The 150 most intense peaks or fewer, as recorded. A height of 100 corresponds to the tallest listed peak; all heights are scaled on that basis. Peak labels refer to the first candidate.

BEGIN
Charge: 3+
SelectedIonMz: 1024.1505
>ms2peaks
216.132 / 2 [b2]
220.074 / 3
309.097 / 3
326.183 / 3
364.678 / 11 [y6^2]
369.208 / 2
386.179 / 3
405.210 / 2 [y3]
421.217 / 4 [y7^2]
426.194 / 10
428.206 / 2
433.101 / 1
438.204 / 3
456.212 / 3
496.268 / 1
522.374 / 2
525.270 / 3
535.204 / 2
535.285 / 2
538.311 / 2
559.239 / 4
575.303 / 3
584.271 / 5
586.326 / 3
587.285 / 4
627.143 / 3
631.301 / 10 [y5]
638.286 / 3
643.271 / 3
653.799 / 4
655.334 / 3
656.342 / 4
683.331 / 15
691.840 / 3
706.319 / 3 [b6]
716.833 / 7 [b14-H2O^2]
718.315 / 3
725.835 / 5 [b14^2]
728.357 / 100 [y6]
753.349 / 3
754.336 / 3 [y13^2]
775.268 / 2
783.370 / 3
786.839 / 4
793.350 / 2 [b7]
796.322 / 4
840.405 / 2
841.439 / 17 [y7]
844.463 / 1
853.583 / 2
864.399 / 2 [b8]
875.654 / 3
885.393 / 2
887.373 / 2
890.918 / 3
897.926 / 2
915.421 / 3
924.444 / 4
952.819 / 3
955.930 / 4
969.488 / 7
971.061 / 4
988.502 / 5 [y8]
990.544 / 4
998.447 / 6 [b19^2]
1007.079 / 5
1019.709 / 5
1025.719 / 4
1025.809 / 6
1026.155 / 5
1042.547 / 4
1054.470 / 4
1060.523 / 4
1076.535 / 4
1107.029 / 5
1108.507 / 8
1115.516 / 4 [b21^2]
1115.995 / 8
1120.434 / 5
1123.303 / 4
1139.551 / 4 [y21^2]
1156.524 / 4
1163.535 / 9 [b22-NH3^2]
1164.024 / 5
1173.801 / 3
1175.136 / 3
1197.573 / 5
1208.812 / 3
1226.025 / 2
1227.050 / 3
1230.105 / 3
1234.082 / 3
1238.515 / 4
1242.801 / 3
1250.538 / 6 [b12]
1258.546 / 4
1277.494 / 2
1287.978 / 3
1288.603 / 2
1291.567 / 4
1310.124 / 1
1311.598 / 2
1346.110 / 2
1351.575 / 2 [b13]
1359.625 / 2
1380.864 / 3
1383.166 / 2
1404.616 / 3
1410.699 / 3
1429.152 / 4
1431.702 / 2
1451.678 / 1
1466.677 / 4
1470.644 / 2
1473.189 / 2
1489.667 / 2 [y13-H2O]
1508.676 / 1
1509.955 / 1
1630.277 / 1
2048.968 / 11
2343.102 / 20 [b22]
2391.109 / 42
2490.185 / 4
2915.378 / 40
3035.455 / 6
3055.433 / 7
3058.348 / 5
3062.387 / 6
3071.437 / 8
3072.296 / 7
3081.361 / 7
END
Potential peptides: {"SKPMDFSAGSNQTVLTDESSFLPPEETR": "probable"}
Formula: C131H204N34O49S | Calculated mass: 3069.4237 Da | Mass error: +1.9 ppm | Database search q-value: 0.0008 | Measured neutral mass: 3069.430 Da | Order not shown by the fragments: S1-K2, P3-F6, G9-Q12, T16-S19, P24-E25, E26-R28

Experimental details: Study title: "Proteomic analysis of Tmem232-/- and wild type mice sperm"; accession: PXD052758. In terms of species, the sample is from Mus musculus. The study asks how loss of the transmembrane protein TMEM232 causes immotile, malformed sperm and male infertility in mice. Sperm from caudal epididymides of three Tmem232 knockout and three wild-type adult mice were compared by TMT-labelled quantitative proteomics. Conditions of this sample: material: sperm from caudal epididymis; time: 8 weeks old; multiplexed genotypes: Tmem232 knockout and wild type. Proteolytic enzyme: trypsin. Spectra from timsTOF Pro. Charge deconvolution was applied to those fragments whose charge was readable.